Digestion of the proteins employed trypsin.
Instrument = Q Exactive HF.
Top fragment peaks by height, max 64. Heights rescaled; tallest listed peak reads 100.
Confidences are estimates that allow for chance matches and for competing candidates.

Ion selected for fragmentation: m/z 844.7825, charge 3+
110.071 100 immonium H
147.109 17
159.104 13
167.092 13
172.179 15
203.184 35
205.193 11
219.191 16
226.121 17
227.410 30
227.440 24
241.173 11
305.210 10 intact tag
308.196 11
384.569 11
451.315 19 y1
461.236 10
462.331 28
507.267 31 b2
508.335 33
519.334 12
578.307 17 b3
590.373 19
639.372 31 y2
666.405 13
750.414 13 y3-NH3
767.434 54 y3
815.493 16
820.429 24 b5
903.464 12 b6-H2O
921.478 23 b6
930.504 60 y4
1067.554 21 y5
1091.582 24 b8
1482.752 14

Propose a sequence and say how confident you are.
(+304.21)-SDALETLGFLNHYQM(+57.02)K(+304.21)
Match probability: 90%
Not ruled out: none

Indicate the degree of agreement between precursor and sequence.
Theoretical m/z = 844.7841, thus error = -1.9 ppm.

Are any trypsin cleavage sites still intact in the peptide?
Missed sites: 0.

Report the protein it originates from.
Heteroous nuclear ribonucleoprotein L (HNRNPL, A0A452FHY4), residues 580 to 595 (shared; other genes: 5).